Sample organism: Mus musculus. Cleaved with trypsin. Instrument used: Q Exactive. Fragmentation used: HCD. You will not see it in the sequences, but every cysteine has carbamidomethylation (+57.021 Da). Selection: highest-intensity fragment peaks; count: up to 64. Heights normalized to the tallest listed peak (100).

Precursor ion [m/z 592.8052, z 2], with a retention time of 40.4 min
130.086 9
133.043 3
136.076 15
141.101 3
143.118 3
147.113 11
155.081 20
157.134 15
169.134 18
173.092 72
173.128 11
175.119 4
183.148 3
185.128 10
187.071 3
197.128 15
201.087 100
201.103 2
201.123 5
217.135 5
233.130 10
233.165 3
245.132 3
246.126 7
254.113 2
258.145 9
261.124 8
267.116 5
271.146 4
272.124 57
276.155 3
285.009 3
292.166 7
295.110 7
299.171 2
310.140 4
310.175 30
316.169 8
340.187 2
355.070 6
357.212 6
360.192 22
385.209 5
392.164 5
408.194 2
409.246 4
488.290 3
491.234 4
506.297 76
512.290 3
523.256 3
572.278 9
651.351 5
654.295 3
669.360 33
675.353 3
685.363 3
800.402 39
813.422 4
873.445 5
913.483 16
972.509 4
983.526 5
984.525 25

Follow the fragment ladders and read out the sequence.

The precursor at m/z 592.8052 with charge 2+ has a neutral mass of 1183.596 Da.

The y series goes from the C-terminus, and its starting value is water plus a proton (19.018):
y1 147.113: +128.095 = K
y2 310.175: +163.062 = Y
y3 409.246: +99.071 = V
y4 506.297: +97.051 = P
y5 669.360: +163.063 = Y
y6 800.402: +131.042 = M
y7 913.483: +113.081 = L/I
y8 984.525: +71.042 = A
What remains between the final y ion and the whole peptide (MH+)? 200.08 = a mass that would fit A + E

b ladder (N-terminus first), start = proton (1.007):
b2 201.087: +200.080 = a mass that would fit A + E
b3 272.124: +71.037 = A
b4 385.209: +113.085 = L/I

These singly charged ions give only part of the sequence: [200.080]ALMYPVYK. L stands for leucine or isoleucine, which have the same mass.

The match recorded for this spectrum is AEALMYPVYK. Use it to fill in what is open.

200.080 Da is AE, whose residues add up to 200.080.
Peptide mass: 1183.595 Da (calculated).

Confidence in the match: high
Assignments: 201.087 -> b2; 506.297 -> y4; 173.092 -> a2; 272.124 -> b3; 800.402 -> y6; 669.360 -> y5; 310.175 -> y2; 984.525 -> y8; 360.192 -> int. YPV; 169.134 -> int. PV-CO; 913.483 -> y7; 157.134 -> int. AL-CO; 197.128 -> int. PV; 136.076 -> imm(Y); 147.113 -> y1; 185.128 -> int. AL; 233.130 -> int. YP-CO; 130.086 -> y1-NH3; 316.169 -> int. ALM; 261.124 -> int. YP; 295.110 -> int. MY; 292.166 -> y2-H2O; 357.212 -> a4; 217.135 -> int. LM-CO; 385.209 -> b4; 392.164 -> int. MYP; 267.116 -> int. MY-CO; 491.234 -> int. MYPV; 409.246 -> y3; 245.132 -> int. LM; 523.256 -> int. YPVY; 488.290 -> y4-H2O; 408.194 -> int. LMY; 254.113 -> b3-H2O